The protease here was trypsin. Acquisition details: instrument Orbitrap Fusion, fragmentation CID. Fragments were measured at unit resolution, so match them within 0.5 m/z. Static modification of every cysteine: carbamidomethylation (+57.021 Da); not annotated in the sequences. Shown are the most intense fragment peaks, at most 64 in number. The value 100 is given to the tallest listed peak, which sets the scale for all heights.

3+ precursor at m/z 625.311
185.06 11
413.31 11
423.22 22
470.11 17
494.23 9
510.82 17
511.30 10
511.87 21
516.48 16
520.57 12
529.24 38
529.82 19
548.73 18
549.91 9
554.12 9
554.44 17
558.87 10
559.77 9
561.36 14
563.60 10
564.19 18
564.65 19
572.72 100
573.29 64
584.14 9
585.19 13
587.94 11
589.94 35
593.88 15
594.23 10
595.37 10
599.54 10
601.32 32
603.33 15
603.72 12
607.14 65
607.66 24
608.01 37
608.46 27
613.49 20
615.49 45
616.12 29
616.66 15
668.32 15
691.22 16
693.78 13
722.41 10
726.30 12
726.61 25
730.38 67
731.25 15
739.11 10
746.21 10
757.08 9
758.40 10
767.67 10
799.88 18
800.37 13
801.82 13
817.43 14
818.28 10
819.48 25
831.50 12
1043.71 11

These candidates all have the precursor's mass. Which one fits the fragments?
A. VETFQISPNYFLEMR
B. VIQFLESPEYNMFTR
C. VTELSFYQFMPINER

B
Totals of matched b and y ions: 1 for A, 12 for B and 2 for C.

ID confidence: firm, 99%
Labelled peaks:
423.22	y(3)
554.44	y(4)
668.32	y(5)
529.24	y(8)^2
572.72	y(9)^2
693.78	y(11)^2
767.67	y(12)^2
601.32	b(5)
730.38	b(6)
817.43	b(7)
1043.71	b(9)
603.72	b(10)^2
726.61	b(12)^2
799.88	b(13)^2
185.06	a(2)
831.50	y(6) or y(13)^2
731.25	b(6) iso1